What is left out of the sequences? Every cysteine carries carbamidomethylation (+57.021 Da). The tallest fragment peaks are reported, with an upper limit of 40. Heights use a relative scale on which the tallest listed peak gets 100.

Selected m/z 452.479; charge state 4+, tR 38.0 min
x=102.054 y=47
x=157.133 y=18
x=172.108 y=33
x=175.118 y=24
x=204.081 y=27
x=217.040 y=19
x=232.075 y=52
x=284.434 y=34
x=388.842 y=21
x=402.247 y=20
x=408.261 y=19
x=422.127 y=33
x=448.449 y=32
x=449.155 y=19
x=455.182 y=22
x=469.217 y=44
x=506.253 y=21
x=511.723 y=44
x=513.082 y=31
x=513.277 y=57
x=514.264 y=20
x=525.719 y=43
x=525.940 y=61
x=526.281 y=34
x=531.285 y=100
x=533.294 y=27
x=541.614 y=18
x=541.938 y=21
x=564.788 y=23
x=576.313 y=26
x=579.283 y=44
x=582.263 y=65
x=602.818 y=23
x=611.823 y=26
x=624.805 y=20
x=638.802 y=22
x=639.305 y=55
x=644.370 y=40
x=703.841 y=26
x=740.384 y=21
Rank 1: unknown
Measured neutral mass: 1805.887 Da

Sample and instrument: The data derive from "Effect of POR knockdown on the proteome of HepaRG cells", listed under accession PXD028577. Species: Homo sapiens. Sample conditions: strain: HepaRG; material: differentiated HepaRG cells; genotype: vector control. enzyme=trypsin. For these measurements the instrument was 6550 iFunnel Q-TOF LC/MS.